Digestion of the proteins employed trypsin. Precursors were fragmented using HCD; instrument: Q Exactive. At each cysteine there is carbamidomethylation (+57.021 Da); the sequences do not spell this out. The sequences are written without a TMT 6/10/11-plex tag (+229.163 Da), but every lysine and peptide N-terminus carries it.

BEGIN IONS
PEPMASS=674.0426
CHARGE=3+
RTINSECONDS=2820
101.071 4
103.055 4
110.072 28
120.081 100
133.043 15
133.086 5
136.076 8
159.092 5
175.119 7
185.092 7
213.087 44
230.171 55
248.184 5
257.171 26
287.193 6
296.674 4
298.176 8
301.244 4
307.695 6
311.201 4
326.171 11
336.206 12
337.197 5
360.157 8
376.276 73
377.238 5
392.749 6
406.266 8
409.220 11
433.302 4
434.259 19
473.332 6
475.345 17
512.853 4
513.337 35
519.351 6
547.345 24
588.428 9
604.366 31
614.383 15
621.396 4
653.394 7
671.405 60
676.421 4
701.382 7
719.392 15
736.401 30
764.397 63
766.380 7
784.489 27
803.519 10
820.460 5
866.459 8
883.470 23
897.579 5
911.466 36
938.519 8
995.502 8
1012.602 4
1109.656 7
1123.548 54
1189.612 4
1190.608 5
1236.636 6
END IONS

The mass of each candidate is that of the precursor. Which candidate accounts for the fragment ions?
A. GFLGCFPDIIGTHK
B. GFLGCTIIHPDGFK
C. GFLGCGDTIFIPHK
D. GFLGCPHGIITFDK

Candidate A. Matching b and y ions: 20 for A, 6 for B, 8 for C and 6 for D.

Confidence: very strong, 99%
Matched peaks:
ion	m/z
immonium H	110.072
immonium F	120.081
immonium C(cam)	133.043
internal-PD-CO	185.092
internal-PD	213.087
whole tag	230.171
y2²⁺	257.171
b1	287.193
y3²⁺	307.695
internal-PDI	326.171
y4²⁺	336.206
internal-FPD	360.157
y1	376.276
y5²⁺	392.749
a2	406.266
internal-IGTH	409.220
b2	434.259
y2	513.337
a3	519.351
b3	547.345
b4	604.366
y3	614.383
y4-H2O	653.394
y4	671.405
a5	736.401
b5	764.397
y5	784.489
a6	883.470
y6	897.579
b6	911.466
y7	1012.602
y8	1109.656
b8	1123.548
b9	1236.636